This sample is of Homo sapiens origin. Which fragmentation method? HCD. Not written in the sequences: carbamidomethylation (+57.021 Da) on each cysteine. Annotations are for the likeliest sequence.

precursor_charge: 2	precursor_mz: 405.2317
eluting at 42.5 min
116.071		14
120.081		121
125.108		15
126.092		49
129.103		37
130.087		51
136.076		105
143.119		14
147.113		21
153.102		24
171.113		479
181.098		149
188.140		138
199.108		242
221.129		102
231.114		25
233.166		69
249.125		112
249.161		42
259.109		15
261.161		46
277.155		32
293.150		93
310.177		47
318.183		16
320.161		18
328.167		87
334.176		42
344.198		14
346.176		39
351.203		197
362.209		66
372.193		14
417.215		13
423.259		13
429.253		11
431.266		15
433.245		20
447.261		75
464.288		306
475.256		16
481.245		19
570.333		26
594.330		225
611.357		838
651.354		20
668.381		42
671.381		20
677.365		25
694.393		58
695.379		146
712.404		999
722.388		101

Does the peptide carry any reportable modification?
No, nothing to report.

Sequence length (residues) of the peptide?
Length: 7 residues.

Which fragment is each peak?
712.404,y6
611.357,y5
171.113,a2
464.288,y4
199.108,b2
594.330,y5-NH3
351.203,y3
181.098,b2-H2O
695.379,y6-NH3
120.081,imm. F
249.125,int TF
221.129,int TF-CO
328.167,b3-H2O
447.261,y4-NH3
233.166,int FL-CO
362.209,int TFL
694.393,y6-H2O
130.087,y1-NH3
261.161,int FL
334.176,y3-NH3
346.176,b3
129.103,y1-H2O
277.155,y2-NH3
231.114,int TF-H2O
147.113,y1
318.183,a3
344.198,int TFL-H2O

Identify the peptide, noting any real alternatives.
PTFLGFK
How sure: near certain, 99%
Other possibilities: none